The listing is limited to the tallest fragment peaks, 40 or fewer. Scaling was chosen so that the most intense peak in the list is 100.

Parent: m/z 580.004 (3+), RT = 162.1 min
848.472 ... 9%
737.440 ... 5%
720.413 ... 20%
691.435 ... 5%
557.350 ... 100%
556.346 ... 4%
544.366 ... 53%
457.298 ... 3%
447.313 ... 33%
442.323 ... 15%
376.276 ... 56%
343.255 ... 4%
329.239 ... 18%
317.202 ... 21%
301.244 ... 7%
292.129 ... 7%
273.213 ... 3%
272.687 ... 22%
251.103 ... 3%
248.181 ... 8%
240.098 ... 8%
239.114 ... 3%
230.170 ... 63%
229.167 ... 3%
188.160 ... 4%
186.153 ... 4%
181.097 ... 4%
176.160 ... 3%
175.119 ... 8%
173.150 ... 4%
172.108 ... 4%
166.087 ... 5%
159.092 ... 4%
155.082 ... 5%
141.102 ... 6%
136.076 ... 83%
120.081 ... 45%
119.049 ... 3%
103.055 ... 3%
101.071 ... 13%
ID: (tmt)-VLDYQQAFPAK(tmt)
Est. probability: 0.99
Modifications: a TMT 6/10/11-plex tag on the N-terminus and a TMT 6/10/11-plex tag on K11
Molecular formula: C76[13C]8H130N16[15N]2O21
Calculated monoisotopic mass: 1736.9867 Da
Bonds covered: 9 of 10
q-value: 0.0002
Precursor neutral mass: 1736.990 Da
Order not shown by the fragments: Q6-A7
Assignments: 376.28 = y1, 447.31 = y2, 544.37 = y3, 272.69 = y3(2+), 691.44 = y4, 329.24 = b1, 442.32 = b2, 557.35 = b3, 720.41 = b4, 848.47 = b5, 301.24 = a1, 292.13 = int. YQ, 101.07 = Q immonium, 120.08 = F immonium, 136.08 = Y immonium, 230.17 = tag ion

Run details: The sample was obtained from Emiliania huxleyi. The peptides come from proteins digested with trypsin. Fragmentation was carried out by HCD, with Q Exactive HF as the instrument.